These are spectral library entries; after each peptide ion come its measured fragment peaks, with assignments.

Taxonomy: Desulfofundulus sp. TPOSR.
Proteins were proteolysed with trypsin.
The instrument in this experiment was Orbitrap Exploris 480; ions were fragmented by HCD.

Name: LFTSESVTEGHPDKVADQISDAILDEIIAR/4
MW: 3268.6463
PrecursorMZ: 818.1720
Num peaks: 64
120.081 541 imm F
157.135 49 AI-CO internal
175.120 120 y1
185.130 48 AI internal
189.089 58 TS internal
217.083 48 SE internal
233.166 999 a2
237.136 68
246.157 115 y2
249.125 53 FT internal
261.161 482 b2
359.242 148 y3
362.209 102 b3
472.327 139 y4
542.272 49
601.369 284 y5
716.398 802 y6
747.355 106
777.364 84
782.868 53
829.483 968 y7
841.401 73
841.899 95
847.410 58
883.929 56
884.428 74
897.930 69
898.450 93
902.453 47
927.467 73
928.416 94
932.944 54
940.443 51
941.466 67
942.579 314
948.467 53
970.490 124
983.508 119
984.486 61
989.978 49
998.183 57
998.956 80
1003.846 198 y28^3+
1013.607 204 y9
1014.598 87
1021.013 58
1025.497 65
1034.487 160
1034.973 147
1041.558 140 y19^2+
1053.533 87
1068.524 62
1091.029 69
1108.520 60
1128.633 264 y10
1129.025 52
1129.619 162
1138.595 64 y21^2+
1164.561 84 b22^2+
1203.612 49
1215.666 537 y11
1221.603 65
1253.642 86 y23^2+
1328.747 84 y12
ID confidence: firm